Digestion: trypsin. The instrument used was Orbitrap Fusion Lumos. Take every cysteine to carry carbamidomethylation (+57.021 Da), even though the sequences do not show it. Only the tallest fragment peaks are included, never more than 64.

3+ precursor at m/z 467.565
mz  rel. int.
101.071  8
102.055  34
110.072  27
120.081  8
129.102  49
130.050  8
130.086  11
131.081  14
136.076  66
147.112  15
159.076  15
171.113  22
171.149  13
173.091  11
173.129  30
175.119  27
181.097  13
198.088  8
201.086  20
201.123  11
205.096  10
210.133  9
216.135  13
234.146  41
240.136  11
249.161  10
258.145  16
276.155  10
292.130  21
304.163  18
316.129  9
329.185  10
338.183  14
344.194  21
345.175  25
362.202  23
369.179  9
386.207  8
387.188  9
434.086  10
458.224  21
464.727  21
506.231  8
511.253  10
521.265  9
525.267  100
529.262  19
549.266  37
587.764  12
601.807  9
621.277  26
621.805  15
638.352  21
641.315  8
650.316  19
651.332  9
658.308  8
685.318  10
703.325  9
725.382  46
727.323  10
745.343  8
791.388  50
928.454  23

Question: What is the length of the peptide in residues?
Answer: 13 residues in total.

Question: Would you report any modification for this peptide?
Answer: None.

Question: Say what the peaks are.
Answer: imm(E) at 102.055; imm(H) at 110.072; a2 at 131.081; b2 at 159.076; y1 at 175.119; internal GLS-H2O at 240.136; internal GLS at 258.145; y2 at 304.163; y7-H2O++ at 387.188; y8++ at 464.727; y9++ at 521.265; b11++ at 549.266; y5 at 621.277; y11++ at 621.805; y12-H2O++ at 641.315; y12++ at 650.316; y7 at 791.388; y8 at 928.454

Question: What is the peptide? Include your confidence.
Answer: TGSNIHGLSTEER
Estimated confidence: 0.99
Other possibilities: -

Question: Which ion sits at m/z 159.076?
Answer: mz=159.076; ion=b2; description=the first 2 residues (TG), charge 1+

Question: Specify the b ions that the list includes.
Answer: b2 and b11.

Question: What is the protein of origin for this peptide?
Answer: Guanosine-3',5'-bis(diphosphate) 3'-pyrophosphohydrolase (spoT, Q9KNM2), residues 653 to 665.